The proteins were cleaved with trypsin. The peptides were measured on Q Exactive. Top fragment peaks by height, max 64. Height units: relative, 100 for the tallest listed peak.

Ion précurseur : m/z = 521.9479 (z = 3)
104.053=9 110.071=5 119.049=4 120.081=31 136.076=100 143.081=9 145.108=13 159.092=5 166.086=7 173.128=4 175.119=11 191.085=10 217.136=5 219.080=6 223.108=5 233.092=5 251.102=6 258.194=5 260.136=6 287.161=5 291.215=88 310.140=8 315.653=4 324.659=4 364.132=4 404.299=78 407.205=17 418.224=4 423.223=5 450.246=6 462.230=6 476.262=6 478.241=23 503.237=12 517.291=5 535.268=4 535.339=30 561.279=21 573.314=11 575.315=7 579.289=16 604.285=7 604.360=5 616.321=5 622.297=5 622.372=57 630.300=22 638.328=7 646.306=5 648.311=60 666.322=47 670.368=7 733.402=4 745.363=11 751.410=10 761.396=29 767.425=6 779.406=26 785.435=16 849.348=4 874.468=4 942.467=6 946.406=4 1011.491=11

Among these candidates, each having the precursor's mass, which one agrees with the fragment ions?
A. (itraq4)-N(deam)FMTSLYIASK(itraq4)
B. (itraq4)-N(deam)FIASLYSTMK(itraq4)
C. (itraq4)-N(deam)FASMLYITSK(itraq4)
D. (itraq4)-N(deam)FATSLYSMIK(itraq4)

Answer: D ((itraq4)-N(deam)FATSLYSMIK(itraq4)).

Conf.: 99%
Explained peaks: 291.215 = y1 +K(itraq4), 404.299 = y2 +I, 535.339 = y3 +M, 622.372 = y4 +S, 785.435 = y5 +Y, 260.136 = b1 +(itraq4)-N(deam), 407.205 = b2 +F, 478.241 = b3 +A, 579.289 = b4 +T, 666.322 = b5 +S, 779.406 = b6 +L, 942.467 = b7 +Y, 604.360 = y4-H2O, 767.425 = y5-H2O, 561.279 = b4-H2O, 648.311 = b5-H2O, 761.396 = b6-H2O, 1011.491 = b8-H2O, 450.246 = a3, 638.328 = a5, 751.410 = a6, 191.085 = SM-CO internal, 219.080 = SM internal, 223.108 = YS-CO internal, 233.092 = YS-H2O internal, 251.102 = YS internal, 104.053 = immonium M, 120.081 = immonium F, 136.076 = immonium Y, 145.108 = cleaved tag